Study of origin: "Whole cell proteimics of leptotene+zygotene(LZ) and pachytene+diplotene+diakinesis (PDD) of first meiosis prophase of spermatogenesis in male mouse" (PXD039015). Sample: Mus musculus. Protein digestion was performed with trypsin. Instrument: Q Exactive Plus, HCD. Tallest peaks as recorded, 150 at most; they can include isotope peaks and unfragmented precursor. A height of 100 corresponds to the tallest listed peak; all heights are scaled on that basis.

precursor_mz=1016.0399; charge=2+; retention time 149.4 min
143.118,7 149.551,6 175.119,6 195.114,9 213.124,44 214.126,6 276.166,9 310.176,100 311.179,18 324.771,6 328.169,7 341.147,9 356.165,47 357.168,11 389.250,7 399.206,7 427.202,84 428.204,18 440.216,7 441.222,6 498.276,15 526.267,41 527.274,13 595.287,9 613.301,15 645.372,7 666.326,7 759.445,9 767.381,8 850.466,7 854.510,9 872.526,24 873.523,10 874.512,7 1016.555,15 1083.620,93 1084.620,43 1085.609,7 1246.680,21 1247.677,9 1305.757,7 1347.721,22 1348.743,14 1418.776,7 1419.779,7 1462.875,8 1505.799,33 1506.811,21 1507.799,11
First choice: (pyro)-QMLAVSATYPEVLANALTR
Chance of being right: 99%
Molecular formula: C90H147N23O28S; Precursor mass error: +7.2 ppm; Explained intensity: 62%; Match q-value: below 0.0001; Observed mass: 2030.065 Da
Annotated peaks:
175.12,y1
276.17,y2
328.17,a3
356.17,b3
357.17,b3 isotope
389.25,y3
399.21,a4
427.20,b4
428.20,b4 isotope
498.28,a5
526.27,b5
527.27,b5 isotope
595.29,b6-H2O
613.30,b6
645.37,y6
666.33,b7-H2O
767.38,b8-H2O
1083.62,y10
1084.62,y10 isotope
1246.68,y11
1247.68,y11 isotope
1347.72,y12
1418.78,y13
1419.78,y13 isotope
1505.80,y14
1506.81,y14 isotope